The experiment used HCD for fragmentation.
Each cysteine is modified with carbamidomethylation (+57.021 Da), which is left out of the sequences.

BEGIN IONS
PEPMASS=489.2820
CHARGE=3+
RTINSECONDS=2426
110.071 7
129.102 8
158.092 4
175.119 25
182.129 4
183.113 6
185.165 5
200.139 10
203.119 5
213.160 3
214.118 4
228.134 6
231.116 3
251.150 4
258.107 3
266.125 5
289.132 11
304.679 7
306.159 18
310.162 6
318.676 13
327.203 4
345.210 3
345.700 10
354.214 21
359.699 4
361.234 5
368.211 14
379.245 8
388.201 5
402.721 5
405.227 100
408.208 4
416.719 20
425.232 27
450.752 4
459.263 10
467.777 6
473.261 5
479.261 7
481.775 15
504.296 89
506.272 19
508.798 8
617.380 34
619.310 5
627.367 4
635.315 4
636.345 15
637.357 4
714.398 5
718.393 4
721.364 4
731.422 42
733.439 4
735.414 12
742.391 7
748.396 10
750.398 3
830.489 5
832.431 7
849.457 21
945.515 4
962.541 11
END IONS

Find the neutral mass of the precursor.
A neutral mass of 1464.824 Da follows from (m/z − 1.00728) × 3.

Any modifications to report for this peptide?
No, none.

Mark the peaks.
405.227 -> y3, 504.296 -> y4, 731.422 -> y6, 617.380 -> y5, 425.232 -> b7 2+, 175.119 -> y1, 849.457 -> b7, 416.719 -> b7-NH3 2+, 306.159 -> y2, 636.345 -> b5, 481.775 -> b8 2+, 368.211 -> b6 2+, 318.676 -> b5 2+, 735.414 -> b6, 289.132 -> y2-NH3, 962.541 -> b8, 200.139 -> int NL-CO, 379.245 -> b3, 110.071 -> H immonium, 832.431 -> b7-NH3, 310.162 -> b5-NH3 2+, 228.134 -> int NL, 388.201 -> y3-NH3, 361.234 -> b3-H2O, 266.125 -> int HQ, 830.489 -> y7, 473.261 -> b8-NH3 2+, 714.398 -> y6-NH3, 203.119 -> y3 2+, 185.165 -> int LV-CO, 945.515 -> b8-NH3, 251.150 -> int LH, 637.357 -> b11-H2O 2+, 359.699 -> b6-NH3 2+, 158.092 -> y1-NH3, 214.118 -> int VN, 718.393 -> b6-NH3, 327.203 -> int VNL, 231.116 -> int VM, 258.107 -> int QE, 213.160 -> int LV

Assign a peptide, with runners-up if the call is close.
#1 KLHQEVNLVVMR - confident, 99%

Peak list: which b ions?
b3, b5, b6, b7 and b8.

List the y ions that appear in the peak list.
y1, y2, y3, y4, y5, y6 and y7.

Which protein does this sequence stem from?
T-cell surface glycoprotein CD4 (CD4, P01730), residues 307 to 318.

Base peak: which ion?
The peak at m/z 405.227 belongs to y3, i.e. the last 3 residues (VMR), charge 1+.